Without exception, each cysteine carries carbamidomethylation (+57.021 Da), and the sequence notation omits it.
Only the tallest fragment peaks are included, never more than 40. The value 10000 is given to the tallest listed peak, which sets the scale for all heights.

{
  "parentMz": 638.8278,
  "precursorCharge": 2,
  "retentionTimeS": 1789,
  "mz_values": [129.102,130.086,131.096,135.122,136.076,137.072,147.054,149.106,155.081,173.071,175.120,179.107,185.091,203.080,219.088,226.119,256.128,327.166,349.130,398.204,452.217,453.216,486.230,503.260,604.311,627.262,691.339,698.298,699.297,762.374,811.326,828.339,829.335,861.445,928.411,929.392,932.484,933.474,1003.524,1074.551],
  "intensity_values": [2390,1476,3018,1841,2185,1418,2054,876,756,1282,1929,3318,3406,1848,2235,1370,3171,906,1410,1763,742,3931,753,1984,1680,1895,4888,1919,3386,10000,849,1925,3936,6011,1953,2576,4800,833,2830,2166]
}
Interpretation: TTAAAVASTGPSSR
Est. probability: 99%
Molecular formula: C51H89N17O21 | Theoretical neutral mass: 1275.6419 Da | Mass error: -0.7 ppm | Explained intensity: 48% | Bonds covered: 9 of 13 | Protein's organism: Homo sapiens | Order taken from the database: G10-S13
Assigned peaks:
m/z 762.374: y8+
m/z 861.445: y9+
m/z 691.339: y7+
m/z 932.484: y10+
m/z 185.091: b2-H2O+
m/z 256.128: b3-H2O+
m/z 1003.524: y11+
m/z 1074.551: y12+
m/z 503.260: y5+
m/z 175.120: y1+
m/z 398.204: b5-H2O+
m/z 604.311: y6+
m/z 327.166: b4-H2O+
m/z 155.081: int. GP
m/z 486.230: y5-NH3+

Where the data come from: Source organism: Homo sapiens. Sample conditions: strain: primary fibroblasts; material: cell pellet; genotype: wild type; time: 2 days of labeling; growth state: confluent quiescent. Fragmentation method: HCD.